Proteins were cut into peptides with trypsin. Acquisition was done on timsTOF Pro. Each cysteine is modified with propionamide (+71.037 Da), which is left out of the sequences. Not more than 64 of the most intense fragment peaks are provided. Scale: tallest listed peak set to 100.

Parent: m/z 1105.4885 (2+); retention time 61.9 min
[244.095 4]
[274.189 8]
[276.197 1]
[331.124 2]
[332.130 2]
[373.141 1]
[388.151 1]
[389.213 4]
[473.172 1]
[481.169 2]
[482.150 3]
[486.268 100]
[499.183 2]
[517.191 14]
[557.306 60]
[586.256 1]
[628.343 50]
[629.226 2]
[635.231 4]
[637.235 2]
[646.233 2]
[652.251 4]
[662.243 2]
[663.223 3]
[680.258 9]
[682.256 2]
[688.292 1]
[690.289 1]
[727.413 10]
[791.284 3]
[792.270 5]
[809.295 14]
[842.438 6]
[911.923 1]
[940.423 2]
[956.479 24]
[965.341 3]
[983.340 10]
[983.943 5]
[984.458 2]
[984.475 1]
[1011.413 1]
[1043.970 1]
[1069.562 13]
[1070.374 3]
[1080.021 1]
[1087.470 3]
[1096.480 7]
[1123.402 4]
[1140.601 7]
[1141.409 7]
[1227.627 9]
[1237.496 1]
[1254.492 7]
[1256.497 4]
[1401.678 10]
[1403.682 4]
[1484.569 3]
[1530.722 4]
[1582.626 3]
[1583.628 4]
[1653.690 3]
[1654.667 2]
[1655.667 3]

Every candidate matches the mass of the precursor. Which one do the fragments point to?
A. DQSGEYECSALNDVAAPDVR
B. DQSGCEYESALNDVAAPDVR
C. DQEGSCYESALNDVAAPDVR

Pick A, DQSGEYECSALNDVAAPDVR. b and y ion matches: 28 for A, 23 for B and 21 for C.

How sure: secure, 99%
Ions assigned: y2 +VR (274.189), y3 +D (389.213), y4 +P (486.268), y5 +A (557.306), y6 +A (628.343), y7 +V (727.413), y8 +D (842.438), y9 +N (956.479), y10 +L (1069.562), y11 +A (1140.601), y12 +S (1227.627), y13 +C (1401.678), y14 +E (1530.722), y16 2+ +EY (911.923), y17 2+ +G (940.423), y18 2+ +S (983.943), b2 +DQ (244.095), b3 +S (331.124), b4 +G (388.151), b5 +E (517.191), b6 +Y (680.258), b7 +E (809.295), b8 +C (983.340), b9 +S (1070.374), b10 +A (1141.409), b11 +L (1254.492), b14 +NDV (1582.626), b15 +A (1653.690), b5-H2O (499.183), b6-H2O (662.243), b6-NH3 (663.223), b7-H2O (791.284), b7-NH3 (792.270), b8-H2O (965.341), b10-H2O (1123.402), precursor-H2O 2+ (1096.480), b14 isotope (1583.628)